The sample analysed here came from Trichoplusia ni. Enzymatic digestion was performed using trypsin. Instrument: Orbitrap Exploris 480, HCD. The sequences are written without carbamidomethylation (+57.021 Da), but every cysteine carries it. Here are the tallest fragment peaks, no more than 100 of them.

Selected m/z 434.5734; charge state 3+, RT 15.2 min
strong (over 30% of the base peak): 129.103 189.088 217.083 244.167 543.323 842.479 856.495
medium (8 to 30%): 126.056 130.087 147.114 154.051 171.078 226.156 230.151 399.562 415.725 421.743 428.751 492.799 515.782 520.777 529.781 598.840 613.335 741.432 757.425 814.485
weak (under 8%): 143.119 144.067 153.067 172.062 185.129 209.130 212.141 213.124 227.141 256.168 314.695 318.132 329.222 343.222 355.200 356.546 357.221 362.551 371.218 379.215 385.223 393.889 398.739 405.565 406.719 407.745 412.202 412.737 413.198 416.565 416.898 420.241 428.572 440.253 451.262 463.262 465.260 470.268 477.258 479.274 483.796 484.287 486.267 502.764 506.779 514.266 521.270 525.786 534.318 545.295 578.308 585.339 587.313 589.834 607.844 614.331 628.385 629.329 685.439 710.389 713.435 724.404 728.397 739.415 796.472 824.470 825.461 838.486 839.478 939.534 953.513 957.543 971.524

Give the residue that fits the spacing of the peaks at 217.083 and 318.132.
gap=101.049; residue=threonine (T); residue mass=101.048

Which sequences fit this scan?
SETKVERVEPK - almost certain, 99%

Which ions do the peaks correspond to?
y1-H2O at 129.103, y2 at 244.167, a2 at 189.088, y9++ at 543.323, b2 at 217.083, y7 at 856.495, b9++ at 529.781, y8++ at 492.799, y1 at 147.114, y2-H2O at 226.156, y7++ at 428.751, y6 at 757.425, internal TK at 230.151, b9-H2O++ at 520.777, y1-NH3 at 130.087, y10-H2O++ at 598.840, b7++ at 415.725, prec-H2O+++ at 428.572, y9+++ at 362.551, y9-H2O++ at 534.318, y7-H2O at 838.486, y8-NH3++ at 484.287, internal ERVE at 514.266, y10++ at 607.844, internal TK-H2O at 212.141, y3-H2O at 355.200, internal VER at 385.223, b10++ at 578.308, b3 at 318.132, b9-NH3++ at 521.270, y2-NH3 at 227.141, y6-H2O at 739.415, b8++ at 465.260, internal TKV at 329.222, y5 at 628.385, y6++ at 379.215, y10+++ at 405.565, b7-H2O++ at 406.719, y5++ at 314.695, y8-H2O++ at 483.796, b5 at 545.295, y7-NH3++ at 420.241